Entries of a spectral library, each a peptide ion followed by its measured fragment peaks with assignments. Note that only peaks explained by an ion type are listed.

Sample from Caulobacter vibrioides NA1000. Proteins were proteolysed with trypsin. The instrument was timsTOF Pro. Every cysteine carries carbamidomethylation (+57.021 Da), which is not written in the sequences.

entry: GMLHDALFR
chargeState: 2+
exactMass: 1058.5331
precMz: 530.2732
Mz: [253.094,322.188,370.697,371.192,418.245,435.273,437.214,506.308,521.757,554.239,621.335,625.272,738.358,741.370,758.394,853.473,854.450,871.479,1002.525,1059.541]
relInt: [29,50,22,14,12,48,51,437,15,50,663,35,34,21,999,26,14,422,62,459]
ann: ["int. HD","y2","y6-18^2","y6-17^2","y3-17","y3","int. LHDA","y4","prec-17^2","b5","y5","b6","b7","y6-17","y6","y7-18","y7-17","y7","y8","prec"]
Confidence: very high, 99%

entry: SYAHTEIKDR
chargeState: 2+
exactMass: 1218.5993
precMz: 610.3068
Mz: [251.106,310.150,459.199,476.249,531.328,557.789,560.246,601.305,601.800,602.298,642.361,660.372,761.422,802.365,880.475,898.475,969.503,1045.497,1219.607]
relInt: [14,13,16,24,50,13,25,25,43,56,18,87,151,45,71,128,241,15,999]
ann: ["b2","int. AHT","b4","y8-18^2","y4","y9-18^2","b5","prec-18^2","prec-17^2","prec-17^2 13C","y5-18","y5","y6","b7","y7-18","y7","y8","b9","prec"]
Confidence: very high, 99%

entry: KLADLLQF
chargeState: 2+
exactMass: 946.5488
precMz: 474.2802
Mz: [277.117,294.145,300.155,313.225,327.716,410.236,413.239,428.253,513.338,523.318,541.333,626.423,636.410,654.416,764.470,782.480]
relInt: [313,96,101,116,47,111,203,73,308,151,999,297,81,803,70,250]
ann: ["y2-17","y2","int. LAD","b3","b6^2","b4-18","int. LADL","b4","a5","b5-18","b5","a6","b6-18","b6","b7-18","b7"]
Confidence: very high, 98%

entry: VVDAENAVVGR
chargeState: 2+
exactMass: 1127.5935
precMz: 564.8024
Mz: [331.207,385.204,430.275,501.315,514.251,598.328,615.355,744.403,815.435,913.432,930.460,1012.510]
relInt: [131,51,129,184,65,65,340,124,254,91,999,60]
ann: ["y3","b4","y4","y5","b5","y6-17","y6","y7","y8","y9-17","y9","y10-17"]
Confidence: very high, 99%